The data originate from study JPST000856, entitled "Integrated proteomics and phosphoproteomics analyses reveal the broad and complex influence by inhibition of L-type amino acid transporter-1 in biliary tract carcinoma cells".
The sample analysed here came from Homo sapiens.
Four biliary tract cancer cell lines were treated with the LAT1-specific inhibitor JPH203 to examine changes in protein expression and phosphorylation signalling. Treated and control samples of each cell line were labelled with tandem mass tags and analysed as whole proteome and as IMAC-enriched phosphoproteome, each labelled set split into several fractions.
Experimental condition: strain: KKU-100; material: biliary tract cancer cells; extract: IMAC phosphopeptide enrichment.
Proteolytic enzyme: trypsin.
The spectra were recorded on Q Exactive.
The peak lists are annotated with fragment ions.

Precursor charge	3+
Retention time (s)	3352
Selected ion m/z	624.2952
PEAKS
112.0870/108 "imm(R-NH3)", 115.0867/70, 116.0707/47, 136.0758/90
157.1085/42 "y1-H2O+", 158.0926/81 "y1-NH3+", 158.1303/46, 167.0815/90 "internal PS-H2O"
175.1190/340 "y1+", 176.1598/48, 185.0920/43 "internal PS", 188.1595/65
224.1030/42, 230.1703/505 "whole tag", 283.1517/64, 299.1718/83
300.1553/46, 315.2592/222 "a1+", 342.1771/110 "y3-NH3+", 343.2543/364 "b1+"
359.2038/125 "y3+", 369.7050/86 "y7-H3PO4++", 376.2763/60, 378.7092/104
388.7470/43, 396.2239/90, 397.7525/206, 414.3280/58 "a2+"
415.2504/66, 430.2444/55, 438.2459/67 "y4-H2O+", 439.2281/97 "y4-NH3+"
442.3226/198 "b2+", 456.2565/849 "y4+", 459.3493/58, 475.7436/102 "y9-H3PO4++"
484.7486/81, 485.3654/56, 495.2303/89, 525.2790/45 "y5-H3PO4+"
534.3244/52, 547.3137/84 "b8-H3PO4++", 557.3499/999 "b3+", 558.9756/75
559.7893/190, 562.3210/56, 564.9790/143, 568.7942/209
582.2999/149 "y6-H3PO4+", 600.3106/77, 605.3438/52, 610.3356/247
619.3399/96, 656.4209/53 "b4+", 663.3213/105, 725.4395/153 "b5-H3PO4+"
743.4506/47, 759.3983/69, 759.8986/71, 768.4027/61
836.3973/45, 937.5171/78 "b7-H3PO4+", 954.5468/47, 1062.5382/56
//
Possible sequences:
  (+229.16)-LVDVS(+79.97)PDRGS(+79.97)PPSR (confident, 99%)
Mods: a TMT 6/10/11-plex tag on the N-terminus, phosphorylation on S5 and phosphorylation on S10
Mass error: +2.5 ppm
Share of listed intensity explained: 61%
Bonds covered: 7 of 13
Source protein: G2 and S phase-expressed protein 1 (GTSE1, Q9NYZ3)
Location: 590-603
Species: Homo sapiens
Residues whose order the peaks leave open: S5-S10, P12-S13